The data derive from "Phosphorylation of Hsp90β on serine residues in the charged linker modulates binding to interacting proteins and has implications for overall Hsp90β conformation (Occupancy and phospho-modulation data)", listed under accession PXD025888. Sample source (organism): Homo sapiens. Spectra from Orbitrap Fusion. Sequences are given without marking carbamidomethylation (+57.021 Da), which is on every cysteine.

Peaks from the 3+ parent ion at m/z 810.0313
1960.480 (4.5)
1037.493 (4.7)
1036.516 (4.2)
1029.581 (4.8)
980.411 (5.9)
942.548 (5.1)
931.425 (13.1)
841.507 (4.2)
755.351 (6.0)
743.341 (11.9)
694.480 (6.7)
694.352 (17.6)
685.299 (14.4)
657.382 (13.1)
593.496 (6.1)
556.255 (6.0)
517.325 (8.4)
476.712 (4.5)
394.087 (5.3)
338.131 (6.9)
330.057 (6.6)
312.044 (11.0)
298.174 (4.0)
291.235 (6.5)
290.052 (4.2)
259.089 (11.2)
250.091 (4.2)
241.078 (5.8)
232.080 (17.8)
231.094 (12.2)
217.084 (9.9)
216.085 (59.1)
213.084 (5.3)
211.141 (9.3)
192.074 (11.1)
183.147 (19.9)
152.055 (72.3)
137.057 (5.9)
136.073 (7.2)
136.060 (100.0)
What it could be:
1) EEPLSEEEPCTSTAIAS[Phospho]PEK[Label:13C(6)15N(2)]K[Label:13C(6)15N(2)] (0.99)
Modified residues: phosphorylation on S17, a heavy SILAC label on K20 and a heavy SILAC label on K21; Precursor mass error: -0.6 ppm; Residues the ladder does not order: P3-L4, P9-I15, A16-S17, P18-E19
Marked peaks: 231.094 (a2); 241.078 (b2-H2O); 259.089 (b2); 291.235 (y2); 298.174 (int PLS); 338.131 (b3-H2O); 517.325 (y4); 556.255 (b5); 657.382 (y6-H3PO4); 685.299 (b6); 694.352 (y13-H3PO4^2); 743.341 (y13^2); 755.351 (y6); 841.507 (y8-H3PO4); 931.425 (y17-H3PO4^2); 942.548 (y9-H3PO4); 980.411 (y17^2); 1029.581 (y10-H3PO4); 1036.516 (y19-H3PO4^2)